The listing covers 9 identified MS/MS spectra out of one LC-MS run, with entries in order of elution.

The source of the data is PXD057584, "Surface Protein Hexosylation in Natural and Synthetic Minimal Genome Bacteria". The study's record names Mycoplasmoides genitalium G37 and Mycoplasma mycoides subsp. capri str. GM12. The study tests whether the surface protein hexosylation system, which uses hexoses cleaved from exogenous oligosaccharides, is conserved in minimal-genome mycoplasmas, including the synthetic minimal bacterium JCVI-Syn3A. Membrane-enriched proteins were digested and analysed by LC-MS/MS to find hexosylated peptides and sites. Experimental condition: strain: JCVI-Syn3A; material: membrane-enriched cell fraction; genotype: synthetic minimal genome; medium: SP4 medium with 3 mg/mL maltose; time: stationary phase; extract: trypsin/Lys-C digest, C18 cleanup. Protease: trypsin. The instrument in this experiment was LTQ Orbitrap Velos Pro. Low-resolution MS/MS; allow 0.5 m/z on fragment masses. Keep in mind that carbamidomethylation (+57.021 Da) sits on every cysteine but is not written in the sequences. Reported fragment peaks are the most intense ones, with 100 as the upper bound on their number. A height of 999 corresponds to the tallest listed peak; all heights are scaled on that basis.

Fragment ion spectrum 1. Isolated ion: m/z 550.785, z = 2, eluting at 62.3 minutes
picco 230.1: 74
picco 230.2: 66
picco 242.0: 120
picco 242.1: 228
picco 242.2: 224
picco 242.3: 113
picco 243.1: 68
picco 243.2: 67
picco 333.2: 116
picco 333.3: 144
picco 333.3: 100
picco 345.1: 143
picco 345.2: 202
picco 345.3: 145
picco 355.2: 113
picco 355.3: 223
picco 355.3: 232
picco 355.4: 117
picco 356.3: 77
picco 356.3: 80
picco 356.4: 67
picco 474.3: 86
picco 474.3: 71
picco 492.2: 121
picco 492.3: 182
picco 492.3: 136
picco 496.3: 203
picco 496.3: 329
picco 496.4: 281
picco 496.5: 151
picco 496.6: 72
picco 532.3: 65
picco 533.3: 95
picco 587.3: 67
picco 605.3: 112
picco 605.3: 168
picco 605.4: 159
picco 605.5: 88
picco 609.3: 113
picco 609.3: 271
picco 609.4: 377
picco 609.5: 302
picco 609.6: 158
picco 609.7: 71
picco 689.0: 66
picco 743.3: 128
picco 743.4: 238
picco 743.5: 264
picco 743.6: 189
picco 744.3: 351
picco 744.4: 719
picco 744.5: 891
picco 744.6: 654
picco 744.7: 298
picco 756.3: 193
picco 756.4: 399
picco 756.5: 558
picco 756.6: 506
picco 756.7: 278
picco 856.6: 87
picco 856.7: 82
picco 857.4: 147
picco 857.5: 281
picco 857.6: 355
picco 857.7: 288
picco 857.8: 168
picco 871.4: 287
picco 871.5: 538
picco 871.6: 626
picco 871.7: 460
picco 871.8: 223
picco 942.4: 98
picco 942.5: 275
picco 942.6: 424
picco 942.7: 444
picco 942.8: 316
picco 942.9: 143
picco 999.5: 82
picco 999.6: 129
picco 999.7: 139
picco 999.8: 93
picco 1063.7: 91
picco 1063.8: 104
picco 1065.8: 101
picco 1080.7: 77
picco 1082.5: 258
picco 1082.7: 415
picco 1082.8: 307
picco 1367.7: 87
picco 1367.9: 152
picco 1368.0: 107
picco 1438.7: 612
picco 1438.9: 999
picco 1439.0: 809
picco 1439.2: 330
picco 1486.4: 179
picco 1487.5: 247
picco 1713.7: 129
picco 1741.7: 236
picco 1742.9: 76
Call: TGADFIYSVK 0.90
What each peak is: {"333.3": "y3", "496.3": "y4", "609.4": "y5", "756.5": "y6", "871.6": "y7", "942.7": "y8", "999.7": "y9", "230.1": "b3", "345.2": "b4", "492.3": "b5", "605.3": "b6", "474.3": "b5-H2O", "587.3": "b6-H2O"}

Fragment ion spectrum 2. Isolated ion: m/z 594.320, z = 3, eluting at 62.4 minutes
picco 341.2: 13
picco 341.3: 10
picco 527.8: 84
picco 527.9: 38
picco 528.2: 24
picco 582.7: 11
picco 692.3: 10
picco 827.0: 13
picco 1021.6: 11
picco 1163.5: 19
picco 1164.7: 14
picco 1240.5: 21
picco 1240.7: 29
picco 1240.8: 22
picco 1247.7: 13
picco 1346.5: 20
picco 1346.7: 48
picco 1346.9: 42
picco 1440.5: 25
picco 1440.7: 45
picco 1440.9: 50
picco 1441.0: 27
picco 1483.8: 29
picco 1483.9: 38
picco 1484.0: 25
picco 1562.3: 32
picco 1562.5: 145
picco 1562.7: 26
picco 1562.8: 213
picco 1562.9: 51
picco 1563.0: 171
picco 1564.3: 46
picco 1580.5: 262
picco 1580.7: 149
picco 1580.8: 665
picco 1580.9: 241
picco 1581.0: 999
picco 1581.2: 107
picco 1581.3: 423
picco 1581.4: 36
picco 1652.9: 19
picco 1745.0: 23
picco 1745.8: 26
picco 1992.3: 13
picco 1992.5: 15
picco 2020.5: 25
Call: SLPHVNIGTIGHVDHGK 0.90
What each peak is: {"341.2": "y3", "692.3": "y6", "1247.7": "y12", "1346.7": "y13", "1483.9": "y14", "1581.0": "y15", "527.8": "y15+++", "1440.9": "b14", "1562.8": "y15-H2O"}

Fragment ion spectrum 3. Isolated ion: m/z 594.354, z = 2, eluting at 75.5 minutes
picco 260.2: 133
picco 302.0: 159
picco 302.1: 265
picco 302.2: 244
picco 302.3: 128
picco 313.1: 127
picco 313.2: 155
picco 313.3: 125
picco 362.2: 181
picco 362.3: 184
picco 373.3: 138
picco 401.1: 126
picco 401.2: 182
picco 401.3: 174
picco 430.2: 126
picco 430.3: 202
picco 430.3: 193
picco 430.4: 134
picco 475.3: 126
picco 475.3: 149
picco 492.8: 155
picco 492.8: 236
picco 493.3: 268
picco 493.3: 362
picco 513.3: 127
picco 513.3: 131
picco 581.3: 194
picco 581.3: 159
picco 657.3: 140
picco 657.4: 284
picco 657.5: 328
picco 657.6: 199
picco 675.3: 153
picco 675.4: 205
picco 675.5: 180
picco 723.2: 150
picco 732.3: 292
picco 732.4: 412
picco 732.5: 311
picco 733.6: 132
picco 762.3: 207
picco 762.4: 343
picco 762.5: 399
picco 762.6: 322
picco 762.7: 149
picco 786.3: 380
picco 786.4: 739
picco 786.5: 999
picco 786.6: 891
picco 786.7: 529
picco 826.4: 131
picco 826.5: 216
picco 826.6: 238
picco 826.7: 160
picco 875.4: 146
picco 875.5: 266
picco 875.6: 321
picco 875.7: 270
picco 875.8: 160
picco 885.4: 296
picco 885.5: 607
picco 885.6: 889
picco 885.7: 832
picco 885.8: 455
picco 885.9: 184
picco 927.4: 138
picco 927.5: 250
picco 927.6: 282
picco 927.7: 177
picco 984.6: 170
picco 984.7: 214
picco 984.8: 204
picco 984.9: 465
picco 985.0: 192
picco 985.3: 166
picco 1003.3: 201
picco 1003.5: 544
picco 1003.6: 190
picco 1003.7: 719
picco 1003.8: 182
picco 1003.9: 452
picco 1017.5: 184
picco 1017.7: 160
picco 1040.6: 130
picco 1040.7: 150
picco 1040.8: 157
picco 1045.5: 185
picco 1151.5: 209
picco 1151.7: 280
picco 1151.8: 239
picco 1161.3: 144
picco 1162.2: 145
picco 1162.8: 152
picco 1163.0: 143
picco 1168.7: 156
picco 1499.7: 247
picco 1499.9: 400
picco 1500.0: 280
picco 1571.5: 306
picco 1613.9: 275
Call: AIQISSILTNK 0.90
What each peak is: {"362.3": "y3", "475.3": "y4", "675.4": "y6", "762.5": "y7", "875.6": "y8", "1003.7": "y9", "313.2": "b3", "513.3": "b5", "826.6": "b8", "927.6": "b9", "657.4": "y6-H2O"}

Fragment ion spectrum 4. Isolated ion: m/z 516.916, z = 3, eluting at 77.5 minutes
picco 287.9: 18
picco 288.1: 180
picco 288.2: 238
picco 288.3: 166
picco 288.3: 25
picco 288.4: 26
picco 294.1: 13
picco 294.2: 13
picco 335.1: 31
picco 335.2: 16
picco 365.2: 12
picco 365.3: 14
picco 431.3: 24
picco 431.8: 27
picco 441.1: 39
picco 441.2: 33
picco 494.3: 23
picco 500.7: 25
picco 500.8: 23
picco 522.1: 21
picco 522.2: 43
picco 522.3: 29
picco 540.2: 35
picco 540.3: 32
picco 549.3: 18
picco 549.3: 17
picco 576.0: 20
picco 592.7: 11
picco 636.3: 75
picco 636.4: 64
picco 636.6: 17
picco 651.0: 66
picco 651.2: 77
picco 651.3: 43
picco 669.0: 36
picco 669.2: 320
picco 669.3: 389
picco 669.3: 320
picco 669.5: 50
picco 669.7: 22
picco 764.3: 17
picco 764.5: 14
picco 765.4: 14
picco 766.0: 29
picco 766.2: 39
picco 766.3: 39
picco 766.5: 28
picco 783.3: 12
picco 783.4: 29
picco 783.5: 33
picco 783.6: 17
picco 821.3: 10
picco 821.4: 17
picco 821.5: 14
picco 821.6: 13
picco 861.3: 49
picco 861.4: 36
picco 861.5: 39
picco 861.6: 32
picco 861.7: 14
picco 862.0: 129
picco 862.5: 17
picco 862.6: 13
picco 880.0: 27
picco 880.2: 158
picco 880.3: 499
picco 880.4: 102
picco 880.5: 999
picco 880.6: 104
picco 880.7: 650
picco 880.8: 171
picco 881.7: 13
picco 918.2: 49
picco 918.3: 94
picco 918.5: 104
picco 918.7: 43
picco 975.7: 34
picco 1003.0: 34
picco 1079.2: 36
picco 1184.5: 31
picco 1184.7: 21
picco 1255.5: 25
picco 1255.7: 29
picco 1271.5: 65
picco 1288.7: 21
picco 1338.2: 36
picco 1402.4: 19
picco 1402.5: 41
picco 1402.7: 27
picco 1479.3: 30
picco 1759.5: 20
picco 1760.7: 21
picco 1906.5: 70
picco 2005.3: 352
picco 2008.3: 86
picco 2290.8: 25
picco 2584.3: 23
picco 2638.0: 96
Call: HADDTEPFSALAFK 0.99
What each peak is: {"294.2": "y2", "365.3": "y3", "549.3": "y5", "636.3": "y6", "783.5": "y7", "880.5": "y8", "441.1": "y8++", "540.2": "b5", "669.3": "b6", "335.1": "b6++", "766.2": "b7", "500.7": "b9++", "1184.5": "b11", "1255.7": "b12", "1402.5": "b13", "431.8": "y8-H2O++", "522.2": "b5-H2O", "651.2": "b6-H2O"}

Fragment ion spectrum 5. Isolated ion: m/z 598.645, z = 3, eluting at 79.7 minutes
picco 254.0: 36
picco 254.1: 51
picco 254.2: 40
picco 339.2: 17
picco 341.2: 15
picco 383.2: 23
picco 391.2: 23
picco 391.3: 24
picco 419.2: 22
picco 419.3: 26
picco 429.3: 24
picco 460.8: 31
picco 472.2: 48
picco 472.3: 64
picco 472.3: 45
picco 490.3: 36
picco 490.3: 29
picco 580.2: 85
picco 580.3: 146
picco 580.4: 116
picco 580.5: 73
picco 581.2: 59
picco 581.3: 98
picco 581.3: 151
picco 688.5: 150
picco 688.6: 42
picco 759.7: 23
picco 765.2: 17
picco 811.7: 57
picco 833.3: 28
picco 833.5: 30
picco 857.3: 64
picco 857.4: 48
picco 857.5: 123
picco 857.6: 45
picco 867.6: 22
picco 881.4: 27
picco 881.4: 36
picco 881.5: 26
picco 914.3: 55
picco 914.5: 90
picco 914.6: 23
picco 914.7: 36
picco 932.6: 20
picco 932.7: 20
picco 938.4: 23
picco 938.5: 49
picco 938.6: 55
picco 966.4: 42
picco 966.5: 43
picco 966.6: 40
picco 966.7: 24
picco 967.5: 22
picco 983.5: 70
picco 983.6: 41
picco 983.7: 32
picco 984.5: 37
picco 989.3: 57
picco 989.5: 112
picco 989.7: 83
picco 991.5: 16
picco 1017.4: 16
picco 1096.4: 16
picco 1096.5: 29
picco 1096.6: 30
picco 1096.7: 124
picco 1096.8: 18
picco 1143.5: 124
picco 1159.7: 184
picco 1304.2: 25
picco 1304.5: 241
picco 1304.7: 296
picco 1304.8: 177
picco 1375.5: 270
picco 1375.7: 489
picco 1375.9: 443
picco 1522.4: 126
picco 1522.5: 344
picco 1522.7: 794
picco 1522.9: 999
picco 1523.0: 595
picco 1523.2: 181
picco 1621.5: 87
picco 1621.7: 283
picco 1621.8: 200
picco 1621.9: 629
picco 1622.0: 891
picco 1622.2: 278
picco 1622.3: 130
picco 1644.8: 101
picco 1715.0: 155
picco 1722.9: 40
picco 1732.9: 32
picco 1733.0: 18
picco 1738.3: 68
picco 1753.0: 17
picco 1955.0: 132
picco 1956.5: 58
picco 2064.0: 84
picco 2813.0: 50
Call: ATVFAISDGVFPGNKDR 0.95
What each peak is: {"833.5": "y7", "932.7": "y8", "989.5": "y9", "1304.7": "y12", "1375.7": "y13", "688.5": "y13++", "1522.9": "y14", "1622.0": "y15", "811.7": "y15++", "1722.9": "y16", "419.3": "b4", "490.3": "b5", "914.5": "y8-H2O", "254.1": "b3-H2O", "391.3": "a4"}

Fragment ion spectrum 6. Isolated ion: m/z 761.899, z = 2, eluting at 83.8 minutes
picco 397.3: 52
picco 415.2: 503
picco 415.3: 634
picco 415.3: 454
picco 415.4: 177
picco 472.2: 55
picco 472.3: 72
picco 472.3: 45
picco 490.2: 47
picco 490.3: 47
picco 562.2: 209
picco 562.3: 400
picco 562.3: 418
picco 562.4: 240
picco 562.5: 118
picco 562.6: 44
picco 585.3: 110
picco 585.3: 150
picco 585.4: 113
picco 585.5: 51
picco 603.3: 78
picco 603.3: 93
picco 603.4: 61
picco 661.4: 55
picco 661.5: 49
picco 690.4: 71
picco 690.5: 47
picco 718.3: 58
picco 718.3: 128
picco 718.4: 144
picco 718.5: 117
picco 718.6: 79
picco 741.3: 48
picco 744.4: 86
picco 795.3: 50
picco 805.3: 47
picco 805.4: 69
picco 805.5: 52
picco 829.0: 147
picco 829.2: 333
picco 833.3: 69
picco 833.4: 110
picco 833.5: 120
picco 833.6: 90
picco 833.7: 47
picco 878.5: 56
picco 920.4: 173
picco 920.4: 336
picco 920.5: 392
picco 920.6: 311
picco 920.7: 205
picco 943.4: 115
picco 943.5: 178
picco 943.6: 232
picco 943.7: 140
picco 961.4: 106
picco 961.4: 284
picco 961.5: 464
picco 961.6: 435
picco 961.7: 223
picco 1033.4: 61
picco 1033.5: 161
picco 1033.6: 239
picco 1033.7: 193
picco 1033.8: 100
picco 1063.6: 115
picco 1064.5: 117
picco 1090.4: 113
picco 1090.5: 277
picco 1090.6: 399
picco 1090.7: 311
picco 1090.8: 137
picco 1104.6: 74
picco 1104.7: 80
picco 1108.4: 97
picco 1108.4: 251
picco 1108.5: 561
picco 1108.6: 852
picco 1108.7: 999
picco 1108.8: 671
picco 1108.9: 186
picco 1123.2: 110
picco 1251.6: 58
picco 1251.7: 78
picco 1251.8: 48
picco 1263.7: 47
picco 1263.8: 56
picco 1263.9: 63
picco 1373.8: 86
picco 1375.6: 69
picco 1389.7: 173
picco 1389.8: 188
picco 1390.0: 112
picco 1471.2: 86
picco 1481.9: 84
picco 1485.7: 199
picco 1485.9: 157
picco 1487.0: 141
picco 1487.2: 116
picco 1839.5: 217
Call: ATVFAISDGVFPGNK 0.99
What each peak is: {"415.3": "y4", "562.3": "y5", "661.4": "y6", "718.4": "y7", "833.5": "y8", "920.5": "y9", "1033.6": "y10", "1104.7": "y11", "1251.7": "y12", "490.2": "b5", "603.3": "b6", "690.4": "b7", "805.4": "b8", "961.5": "b10", "1108.7": "b11", "397.3": "y4-H2O", "472.3": "b5-H2O", "585.3": "b6-H2O", "943.6": "b10-H2O", "1090.6": "b11-H2O"}

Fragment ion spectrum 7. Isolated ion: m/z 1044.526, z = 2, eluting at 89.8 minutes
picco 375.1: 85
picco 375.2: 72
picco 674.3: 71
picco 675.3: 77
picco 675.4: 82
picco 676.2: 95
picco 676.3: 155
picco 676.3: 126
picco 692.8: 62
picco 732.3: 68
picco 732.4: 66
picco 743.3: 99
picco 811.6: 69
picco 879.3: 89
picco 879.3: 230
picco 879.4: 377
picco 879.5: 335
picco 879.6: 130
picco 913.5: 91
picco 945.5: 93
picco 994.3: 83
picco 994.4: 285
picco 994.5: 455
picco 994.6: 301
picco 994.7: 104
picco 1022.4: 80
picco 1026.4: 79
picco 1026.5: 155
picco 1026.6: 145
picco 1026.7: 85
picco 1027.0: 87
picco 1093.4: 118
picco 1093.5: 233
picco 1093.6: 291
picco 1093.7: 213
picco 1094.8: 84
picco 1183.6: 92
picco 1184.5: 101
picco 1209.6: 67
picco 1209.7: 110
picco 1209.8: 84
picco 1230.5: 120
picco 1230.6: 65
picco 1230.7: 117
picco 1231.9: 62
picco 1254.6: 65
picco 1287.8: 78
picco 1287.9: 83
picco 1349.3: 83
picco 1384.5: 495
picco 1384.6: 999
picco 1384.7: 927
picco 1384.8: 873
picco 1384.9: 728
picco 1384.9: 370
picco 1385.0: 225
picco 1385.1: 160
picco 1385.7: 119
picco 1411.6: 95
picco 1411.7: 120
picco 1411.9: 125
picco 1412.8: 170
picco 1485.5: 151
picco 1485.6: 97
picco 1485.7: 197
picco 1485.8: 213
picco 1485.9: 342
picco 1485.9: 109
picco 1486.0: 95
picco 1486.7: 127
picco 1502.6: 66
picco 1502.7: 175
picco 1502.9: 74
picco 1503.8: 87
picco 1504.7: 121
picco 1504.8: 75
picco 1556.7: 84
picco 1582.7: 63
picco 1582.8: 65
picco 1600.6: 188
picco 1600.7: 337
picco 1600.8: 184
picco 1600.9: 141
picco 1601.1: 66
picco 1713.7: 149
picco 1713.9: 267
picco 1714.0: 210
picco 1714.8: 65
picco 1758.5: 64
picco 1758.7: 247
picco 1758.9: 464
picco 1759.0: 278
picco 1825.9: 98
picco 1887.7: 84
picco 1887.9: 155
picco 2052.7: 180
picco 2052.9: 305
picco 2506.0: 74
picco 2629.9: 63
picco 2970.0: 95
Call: FNIIDTPGHVDFTVEVER 0.90
What each peak is: {"732.3": "y6", "879.4": "y7", "994.5": "y8", "1093.6": "y9", "1230.5": "y10", "1287.9": "y11", "1384.6": "y12", "692.8": "y12++", "1485.9": "y13", "743.3": "y13++", "1600.7": "y14", "1713.9": "y15", "375.1": "b3", "1209.7": "b11", "1556.7": "b14", "1582.8": "y14-H2O", "676.3": "a6"}

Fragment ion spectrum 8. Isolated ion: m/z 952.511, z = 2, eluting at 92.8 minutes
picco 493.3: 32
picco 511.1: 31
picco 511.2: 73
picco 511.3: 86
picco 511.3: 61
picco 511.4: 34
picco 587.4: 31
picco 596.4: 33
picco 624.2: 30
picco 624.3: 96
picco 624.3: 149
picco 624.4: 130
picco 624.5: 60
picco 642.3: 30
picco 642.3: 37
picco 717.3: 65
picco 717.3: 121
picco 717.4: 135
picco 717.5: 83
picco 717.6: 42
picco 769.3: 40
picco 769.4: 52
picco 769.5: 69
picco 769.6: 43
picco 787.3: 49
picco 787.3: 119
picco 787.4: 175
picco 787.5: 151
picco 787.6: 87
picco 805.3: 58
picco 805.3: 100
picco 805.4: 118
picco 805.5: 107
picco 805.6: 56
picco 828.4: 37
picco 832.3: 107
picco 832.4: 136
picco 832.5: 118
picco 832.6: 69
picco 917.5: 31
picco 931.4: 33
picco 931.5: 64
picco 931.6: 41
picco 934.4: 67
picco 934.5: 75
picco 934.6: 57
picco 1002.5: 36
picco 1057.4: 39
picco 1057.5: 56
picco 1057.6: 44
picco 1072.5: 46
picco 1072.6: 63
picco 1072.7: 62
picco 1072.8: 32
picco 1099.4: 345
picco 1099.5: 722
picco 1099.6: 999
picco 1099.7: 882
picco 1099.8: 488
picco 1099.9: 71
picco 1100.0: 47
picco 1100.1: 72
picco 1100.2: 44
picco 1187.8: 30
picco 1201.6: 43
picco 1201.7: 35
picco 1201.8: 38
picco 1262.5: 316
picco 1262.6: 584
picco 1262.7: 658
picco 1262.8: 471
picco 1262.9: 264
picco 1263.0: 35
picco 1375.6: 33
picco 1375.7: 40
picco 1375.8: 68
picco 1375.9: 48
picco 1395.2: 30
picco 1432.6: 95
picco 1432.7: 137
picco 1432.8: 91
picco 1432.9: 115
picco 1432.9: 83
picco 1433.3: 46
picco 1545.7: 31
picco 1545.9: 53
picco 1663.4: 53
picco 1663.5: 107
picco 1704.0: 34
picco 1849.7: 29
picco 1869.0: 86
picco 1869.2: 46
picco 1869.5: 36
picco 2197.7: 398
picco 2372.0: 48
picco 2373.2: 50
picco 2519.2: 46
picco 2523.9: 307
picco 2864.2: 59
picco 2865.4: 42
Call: SIASLGIYPAVDPLASSSR 0.99
What each peak is: {"717.4": "y7", "832.4": "y8", "931.5": "y9", "1002.5": "y10", "1099.6": "y11", "1262.7": "y12", "1375.8": "y13", "1432.7": "y14", "1545.9": "y15", "1704.0": "y17", "642.3": "b7", "805.4": "b8", "1072.6": "b11", "1187.8": "b12", "511.3": "b6-H2O", "624.3": "b7-H2O", "787.4": "b8-H2O"}

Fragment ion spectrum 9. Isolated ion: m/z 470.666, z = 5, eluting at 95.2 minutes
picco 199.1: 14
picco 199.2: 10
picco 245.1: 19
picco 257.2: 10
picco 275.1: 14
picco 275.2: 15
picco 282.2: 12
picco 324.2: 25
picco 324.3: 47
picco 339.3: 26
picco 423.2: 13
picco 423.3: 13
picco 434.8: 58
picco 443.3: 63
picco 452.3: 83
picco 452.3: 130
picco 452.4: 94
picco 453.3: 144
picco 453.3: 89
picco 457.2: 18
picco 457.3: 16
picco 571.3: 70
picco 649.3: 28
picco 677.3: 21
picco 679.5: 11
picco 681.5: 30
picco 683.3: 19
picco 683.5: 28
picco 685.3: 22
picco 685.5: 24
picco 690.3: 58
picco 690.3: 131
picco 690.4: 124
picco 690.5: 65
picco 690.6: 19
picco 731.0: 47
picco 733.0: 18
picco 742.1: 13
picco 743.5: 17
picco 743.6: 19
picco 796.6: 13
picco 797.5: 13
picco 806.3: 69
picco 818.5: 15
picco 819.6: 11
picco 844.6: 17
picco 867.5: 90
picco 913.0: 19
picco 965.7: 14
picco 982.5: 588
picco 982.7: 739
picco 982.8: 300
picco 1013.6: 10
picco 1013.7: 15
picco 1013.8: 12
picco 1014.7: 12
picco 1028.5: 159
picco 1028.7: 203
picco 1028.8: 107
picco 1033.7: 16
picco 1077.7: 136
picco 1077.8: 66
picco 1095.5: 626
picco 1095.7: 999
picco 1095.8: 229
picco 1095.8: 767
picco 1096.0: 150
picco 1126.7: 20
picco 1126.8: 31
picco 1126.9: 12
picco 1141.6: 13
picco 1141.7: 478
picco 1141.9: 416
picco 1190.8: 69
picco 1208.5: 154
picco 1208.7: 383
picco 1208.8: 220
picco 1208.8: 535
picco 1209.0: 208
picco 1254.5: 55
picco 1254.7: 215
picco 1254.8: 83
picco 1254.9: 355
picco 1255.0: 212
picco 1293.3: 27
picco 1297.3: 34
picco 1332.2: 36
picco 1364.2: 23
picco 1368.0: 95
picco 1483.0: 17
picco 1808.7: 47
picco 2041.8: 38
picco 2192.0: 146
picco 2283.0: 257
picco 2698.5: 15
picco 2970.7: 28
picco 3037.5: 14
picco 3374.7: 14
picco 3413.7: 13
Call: MITNETKPILLIDGYHLLHK 0.99
What each peak is: {"324.3": "y5++", "867.5": "y7", "982.7": "y8", "1095.7": "y9", "1208.8": "y10", "690.3": "b6", "818.5": "b7", "1028.7": "b9", "1141.7": "b10", "1254.9": "b11", "1368.0": "b12", "1483.0": "b13", "1077.7": "y9-H2O", "1190.8": "y10-H2O", "443.3": "b4-NH3"}